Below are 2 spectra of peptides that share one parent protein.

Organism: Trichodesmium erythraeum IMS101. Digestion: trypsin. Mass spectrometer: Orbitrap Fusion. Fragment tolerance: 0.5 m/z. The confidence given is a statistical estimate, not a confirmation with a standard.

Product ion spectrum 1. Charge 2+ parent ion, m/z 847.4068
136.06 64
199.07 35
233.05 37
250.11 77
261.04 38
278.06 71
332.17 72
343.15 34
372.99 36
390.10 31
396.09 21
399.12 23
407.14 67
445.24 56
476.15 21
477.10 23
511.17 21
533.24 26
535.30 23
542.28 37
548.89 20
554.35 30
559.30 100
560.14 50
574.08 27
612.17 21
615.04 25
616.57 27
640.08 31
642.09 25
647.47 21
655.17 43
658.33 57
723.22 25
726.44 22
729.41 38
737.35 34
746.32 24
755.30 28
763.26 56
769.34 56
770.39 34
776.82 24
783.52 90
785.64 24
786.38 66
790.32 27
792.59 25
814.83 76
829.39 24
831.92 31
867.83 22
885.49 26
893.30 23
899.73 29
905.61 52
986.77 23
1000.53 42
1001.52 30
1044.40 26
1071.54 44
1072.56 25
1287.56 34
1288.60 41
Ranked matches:
  NYESEADVQVNIGQK: confident, 99%
Ion assignments:
Y immonium: 136.06
a2: 250.11
b2-NH3: 261.04
b2: 278.06
y3: 332.17
b3-NH3: 390.10
b3: 407.14
y4: 445.24
b4-H2O: 476.15
b4-NH3: 477.10
y5: 559.30
y5 isotope: 560.14
y6: 658.33
y7: 786.38
y14++: 790.32
y8: 885.49
y9: 1000.53
y9 isotope: 1001.52
y10: 1071.54
y10 isotope: 1072.56
y12: 1287.56

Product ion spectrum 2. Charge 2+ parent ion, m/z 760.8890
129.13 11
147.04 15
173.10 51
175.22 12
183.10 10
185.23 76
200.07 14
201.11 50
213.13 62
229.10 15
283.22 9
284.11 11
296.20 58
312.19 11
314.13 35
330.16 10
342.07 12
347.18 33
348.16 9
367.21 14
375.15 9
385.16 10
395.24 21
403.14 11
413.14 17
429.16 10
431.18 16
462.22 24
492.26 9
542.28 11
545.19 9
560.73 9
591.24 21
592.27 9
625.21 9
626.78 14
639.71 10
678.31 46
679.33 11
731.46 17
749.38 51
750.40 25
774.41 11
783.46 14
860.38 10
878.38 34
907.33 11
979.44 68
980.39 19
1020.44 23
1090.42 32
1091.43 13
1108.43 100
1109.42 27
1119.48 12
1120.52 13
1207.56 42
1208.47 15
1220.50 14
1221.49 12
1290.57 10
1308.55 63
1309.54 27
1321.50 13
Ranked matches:
  IVTVETEASEDSIK: confident, 99%
Ion assignments:
y1-H2O: 129.13
y1: 147.04
a2: 185.23
b2: 213.13
b3-H2O: 296.20
b3: 314.13
y3-NH3: 330.16
y3: 347.18
y7++: 375.15
a4: 385.16
b4-H2O: 395.24
b4: 413.14
y4: 462.22
b5: 542.28
y5: 591.24
y5 isotope: 592.27
y6: 678.31
y6 isotope: 679.33
y7: 749.38
y7 isotope: 750.40
y8-H2O: 860.38
y8: 878.38
y9: 979.44
y9 isotope: 980.39
y10: 1108.43
y10 isotope: 1109.42
y11: 1207.56
y11 isotope: 1208.47
y12-H2O: 1290.57
y12: 1308.55
y12 isotope: 1309.54

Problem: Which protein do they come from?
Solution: Heavy metal transport/detoxification protein (Tery_4881, Q10VB4).

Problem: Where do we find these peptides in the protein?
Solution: NYESEADVQVNIGQK (25-39), IVTVETEASEDSIK (40-53).

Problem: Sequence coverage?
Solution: Of 64 residues, they cover 29 (45%).